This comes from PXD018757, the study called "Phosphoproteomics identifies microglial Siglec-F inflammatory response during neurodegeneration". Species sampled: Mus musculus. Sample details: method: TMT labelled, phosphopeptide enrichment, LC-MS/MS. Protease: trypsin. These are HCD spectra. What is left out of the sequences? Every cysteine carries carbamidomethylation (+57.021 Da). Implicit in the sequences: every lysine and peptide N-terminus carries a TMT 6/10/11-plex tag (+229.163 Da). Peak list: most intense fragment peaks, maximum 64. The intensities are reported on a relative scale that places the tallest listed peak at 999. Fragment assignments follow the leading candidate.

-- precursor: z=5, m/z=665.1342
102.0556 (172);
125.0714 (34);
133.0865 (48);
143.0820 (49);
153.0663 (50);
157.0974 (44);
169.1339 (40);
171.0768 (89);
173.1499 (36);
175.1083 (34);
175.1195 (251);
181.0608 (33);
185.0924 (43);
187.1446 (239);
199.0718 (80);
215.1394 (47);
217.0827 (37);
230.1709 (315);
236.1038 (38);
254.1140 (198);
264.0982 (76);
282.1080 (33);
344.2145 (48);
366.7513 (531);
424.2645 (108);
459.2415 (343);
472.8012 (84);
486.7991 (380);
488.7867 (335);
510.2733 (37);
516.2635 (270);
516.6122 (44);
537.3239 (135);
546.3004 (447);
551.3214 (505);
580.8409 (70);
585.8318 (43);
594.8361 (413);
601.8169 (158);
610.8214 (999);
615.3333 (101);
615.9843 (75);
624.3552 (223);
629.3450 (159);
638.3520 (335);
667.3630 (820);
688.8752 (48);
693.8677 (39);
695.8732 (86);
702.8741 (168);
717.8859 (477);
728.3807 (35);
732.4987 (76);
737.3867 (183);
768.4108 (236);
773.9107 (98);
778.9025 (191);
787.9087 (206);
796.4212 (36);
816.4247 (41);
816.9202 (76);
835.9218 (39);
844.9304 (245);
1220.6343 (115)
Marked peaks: y(1)+ +R (175.1195), y(4)+ +TKV (732.4987), y(4)++ (366.7513), y(5)++ +D (424.2645), y(6)++ +E (488.7867), y(7)++ +D (546.3004), y(8)+ +E (1220.6343), y(8)++ (610.8214), y(9)++ +I (667.3630), y(10)++ +T (717.8859), y(11)++ +T (768.4108), b(1)+ +N (344.2145), b(2)+ +D (459.2415), b(3)+ +G (516.2635), b(4)+ +V (615.3333), b(5)++ +K (486.7991), b(6)++ +E (551.3214), b(7)++ +S (594.8361), b(8)++ +S (638.3520), b(9)++ +E (702.8741), y(8)-H2O++ (601.8169), y(12)-H2O++ (816.4247), y(12)-NH3++ (816.9202), b(7)-H2O++ (585.8318), b(8)-H2O++ (629.3450), b(9)-H2O++ (693.8677), b(10)-H3PO4++ (737.3867), b(11)-H3PO4++ (787.9087), b(12)-H3PO4++ (844.9304), internal GV (157.0974), internal TI-CO (187.1446), internal ES-H2O (199.0718), internal TI (215.1394), internal ES (217.0827), E immonium (102.0556), whole tag (230.1709)
Best match: NDGVKESSES(+79.97)TNTTIEDEDTKVR
Estimated confidence: tentative
Other candidates: NDGVKES(+79.97)SESTNTTIEDEDTKVR (speculative); NDGVKESS(+79.97)ESTNTTIEDEDTKVR (speculative); NDGVKESSEST(+79.97)NTTIEDEDTKVR (speculative)
Protein match: Calcium/calmodulin-dependent protein kinase type II subunit alpha (Camk2a, P11798) | Organism: Mus musculus